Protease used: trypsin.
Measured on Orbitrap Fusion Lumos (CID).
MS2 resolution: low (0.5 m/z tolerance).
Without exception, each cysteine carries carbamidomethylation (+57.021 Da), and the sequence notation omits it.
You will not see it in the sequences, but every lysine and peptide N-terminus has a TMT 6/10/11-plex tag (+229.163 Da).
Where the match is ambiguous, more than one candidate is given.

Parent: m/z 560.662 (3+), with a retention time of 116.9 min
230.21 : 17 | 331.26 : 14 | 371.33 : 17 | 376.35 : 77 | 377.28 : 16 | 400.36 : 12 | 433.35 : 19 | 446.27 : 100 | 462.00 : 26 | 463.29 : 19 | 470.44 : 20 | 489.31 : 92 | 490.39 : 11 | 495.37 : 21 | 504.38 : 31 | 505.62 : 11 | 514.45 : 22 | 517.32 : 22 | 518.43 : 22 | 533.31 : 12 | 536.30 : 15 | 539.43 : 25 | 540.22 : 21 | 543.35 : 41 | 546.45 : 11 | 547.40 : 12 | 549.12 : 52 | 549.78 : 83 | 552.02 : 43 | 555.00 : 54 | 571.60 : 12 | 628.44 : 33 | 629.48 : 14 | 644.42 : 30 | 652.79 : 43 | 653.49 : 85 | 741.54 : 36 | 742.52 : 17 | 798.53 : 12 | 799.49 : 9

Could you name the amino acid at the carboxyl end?
It is lysine (K).

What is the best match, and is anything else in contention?
* LTALLGNDNYK	near certain, 99%

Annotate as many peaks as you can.
376.35 y(1), 539.43 y(2), 653.49 y(3), 470.44 y(6)(2+), 628.44 b(4), 741.54 b(5), 371.33 b(5)(2+), 798.53 b(6), 514.45 b(8)(2+), 571.60 b(9)(2+), 652.79 b(10)(2+), 555.00 prec-H2O(3+), 377.28 y(1) 13C, 629.48 b(4) 13C, 742.52 b(5) 13C

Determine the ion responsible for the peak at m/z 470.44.
m/z 470.44: y(6)(2+), the last 6 residues (GNDNYK), charge 2+.